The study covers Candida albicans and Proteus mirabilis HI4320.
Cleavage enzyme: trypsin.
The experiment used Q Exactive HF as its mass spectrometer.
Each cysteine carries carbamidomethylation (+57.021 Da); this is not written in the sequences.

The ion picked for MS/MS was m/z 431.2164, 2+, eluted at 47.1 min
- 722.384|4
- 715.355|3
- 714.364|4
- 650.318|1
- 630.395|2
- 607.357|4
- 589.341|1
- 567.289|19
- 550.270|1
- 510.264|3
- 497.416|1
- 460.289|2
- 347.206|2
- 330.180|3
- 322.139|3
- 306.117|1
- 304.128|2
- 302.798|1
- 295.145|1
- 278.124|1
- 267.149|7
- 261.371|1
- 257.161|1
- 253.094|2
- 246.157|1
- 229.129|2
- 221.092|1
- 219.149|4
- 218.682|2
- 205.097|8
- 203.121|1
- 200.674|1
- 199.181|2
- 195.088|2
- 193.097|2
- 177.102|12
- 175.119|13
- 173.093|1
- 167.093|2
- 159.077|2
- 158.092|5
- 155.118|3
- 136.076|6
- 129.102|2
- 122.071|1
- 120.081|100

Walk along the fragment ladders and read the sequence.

Given a precursor m/z of 431.2164 and a charge of 2+, the neutral mass equals 860.418 Da.

y ions read from the C-terminal end; the starting point is water plus a proton (19.018):
y1 175.119: +156.101 = R
y2 246.157: +71.038 = A
y3 347.206: +101.049 = T
y4 510.264: +163.058 = Y
y5 567.289: +57.025 = G
y6 714.364: +147.075 = F
Final y -> MH+: 147.06 = F

Assigned peptide FFGYTAR, theoretical mass 860.418 Da.

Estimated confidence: very high, 99%
Labelled peaks:
ion	m/z
y1 +R	175.119
y2 +A	246.157
y3 +T	347.206
y4 +Y	510.264
y5 +G	567.289
y6 +F	714.364
b2 +FF	295.145
y1-NH3	158.092
y2-NH3	229.129
y3-NH3	330.180
y5-NH3	550.270
a2	267.149
internal-TA	173.093
internal-FG-CO	177.102
internal-GY-CO	193.097
internal-FG	205.097
internal-GY	221.092
internal-GYT-H2O	304.128
internal-GYT	322.139
imm(F)	120.081
imm(Y)	136.076